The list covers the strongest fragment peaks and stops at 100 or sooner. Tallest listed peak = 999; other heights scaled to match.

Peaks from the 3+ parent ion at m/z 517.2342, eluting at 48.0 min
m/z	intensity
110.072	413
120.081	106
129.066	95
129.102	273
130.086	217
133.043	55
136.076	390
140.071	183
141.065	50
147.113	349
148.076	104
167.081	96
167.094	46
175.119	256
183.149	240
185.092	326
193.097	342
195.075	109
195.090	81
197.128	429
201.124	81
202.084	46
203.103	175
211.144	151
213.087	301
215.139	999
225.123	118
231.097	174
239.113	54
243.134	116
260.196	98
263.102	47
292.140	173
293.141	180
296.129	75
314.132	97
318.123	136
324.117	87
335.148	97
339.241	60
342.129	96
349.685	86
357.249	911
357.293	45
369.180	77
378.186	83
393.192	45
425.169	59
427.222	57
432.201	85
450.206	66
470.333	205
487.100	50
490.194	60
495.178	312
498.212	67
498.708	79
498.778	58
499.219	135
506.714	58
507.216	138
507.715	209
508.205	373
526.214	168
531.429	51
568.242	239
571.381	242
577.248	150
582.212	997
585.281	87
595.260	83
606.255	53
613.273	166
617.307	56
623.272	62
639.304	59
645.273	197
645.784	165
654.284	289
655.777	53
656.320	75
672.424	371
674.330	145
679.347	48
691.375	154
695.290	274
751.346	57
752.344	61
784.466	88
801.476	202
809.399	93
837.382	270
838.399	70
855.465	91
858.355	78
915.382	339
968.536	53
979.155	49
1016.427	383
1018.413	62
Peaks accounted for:
175.119	y1
335.148	y2
495.178	y3
582.212	y4
695.290	y5
858.355	y6
915.382	y7
1016.427	y8
577.248	y9++
654.284	y11++
243.134	b2
318.123	y2-NH3
568.242	y9-H2O++
645.273	y11-H2O++
225.123	b2-H2O
617.307	b6-H2O
674.330	b7-H2O
837.382	b8-H2O
215.139	a2
292.140	int. PGH
450.206	int. PGHTG
613.273	int. PGHTGY
110.072	H immonium
133.043	C(cam) immonium
136.076	Y immonium
Best candidate: ELPGHTGYLSC[+57.0215]C[+57.0215]R, probability 99%
Calculated mass: 1548.6813 Da
Mass error: -0.4 ppm
Explained intensity: 40%
Bonds covered: 10 of 12
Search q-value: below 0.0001
Order not fixed by the main ion series: E1-L2, P3-G4
Likely co-fragmented peptide: ETETTLPIK [z=2] - y1 147.113, b2 231.097, y2 260.196, y3 357.249, y4 470.333, y5 571.381, y6 672.424, y7 801.476

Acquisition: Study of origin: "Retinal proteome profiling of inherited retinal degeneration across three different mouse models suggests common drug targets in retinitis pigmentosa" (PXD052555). Taxon: Mus musculus. Experimental condition: material: retina; genotype: wild type; health: healthy; time: postnatal day 38; setting: dark rearing to postnatal day 28, then cyclic light rearing for 9 days; sex: female. Digestion was done with trypsin. Acquisition: HCD on Q Exactive.